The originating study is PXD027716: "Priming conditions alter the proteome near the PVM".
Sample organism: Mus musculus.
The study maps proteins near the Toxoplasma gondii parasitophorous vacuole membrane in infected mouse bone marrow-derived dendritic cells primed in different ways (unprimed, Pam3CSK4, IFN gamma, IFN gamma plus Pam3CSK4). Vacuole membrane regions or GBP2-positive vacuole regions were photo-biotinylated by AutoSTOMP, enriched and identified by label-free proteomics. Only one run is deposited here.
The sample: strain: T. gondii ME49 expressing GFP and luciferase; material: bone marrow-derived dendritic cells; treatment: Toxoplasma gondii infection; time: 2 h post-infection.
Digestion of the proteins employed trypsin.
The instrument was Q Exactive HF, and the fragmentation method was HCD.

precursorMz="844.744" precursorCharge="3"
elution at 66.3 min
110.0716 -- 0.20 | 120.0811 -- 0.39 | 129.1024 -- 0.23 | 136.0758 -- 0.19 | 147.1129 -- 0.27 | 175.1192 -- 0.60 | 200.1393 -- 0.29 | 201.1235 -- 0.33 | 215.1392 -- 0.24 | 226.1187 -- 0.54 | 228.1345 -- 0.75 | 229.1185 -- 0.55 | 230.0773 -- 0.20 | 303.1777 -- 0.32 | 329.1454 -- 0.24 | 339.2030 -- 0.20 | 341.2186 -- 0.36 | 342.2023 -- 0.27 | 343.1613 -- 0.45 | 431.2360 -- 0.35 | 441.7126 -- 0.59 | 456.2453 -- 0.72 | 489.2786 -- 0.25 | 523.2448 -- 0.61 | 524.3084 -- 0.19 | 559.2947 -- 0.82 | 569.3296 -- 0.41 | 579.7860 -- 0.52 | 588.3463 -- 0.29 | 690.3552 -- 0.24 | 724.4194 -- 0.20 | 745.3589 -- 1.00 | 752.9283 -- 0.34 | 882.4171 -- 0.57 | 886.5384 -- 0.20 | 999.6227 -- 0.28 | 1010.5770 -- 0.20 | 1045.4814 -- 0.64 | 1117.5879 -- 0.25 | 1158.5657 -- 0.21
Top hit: LDINLLDNVVNC(triox)LYHGEGAQQR - moderate
Neutral mass: 2531.210 Da
Marked peaks: [(175.1192, "y1"), (303.1777, "y2"), (431.2360, "y3"), (559.2947, "y5"), (745.3589, "y7"), (882.4171, "y8"), (441.7126, "y8 2+"), (1045.4814, "y9"), (523.2448, "y9 2+"), (1158.5657, "y10"), (579.7860, "y10 2+"), (229.1185, "b2"), (342.2023, "b3"), (456.2453, "b4"), (569.3296, "b5"), (201.1235, "a2"), (200.1393, "IN-CO internal"), (228.1345, "IN internal"), (230.0773, "DN internal"), (329.1454, "DNV internal"), (341.2186, "INL internal"), (343.1613, "DIN internal"), (110.0716, "imm H"), (136.0758, "imm Y")]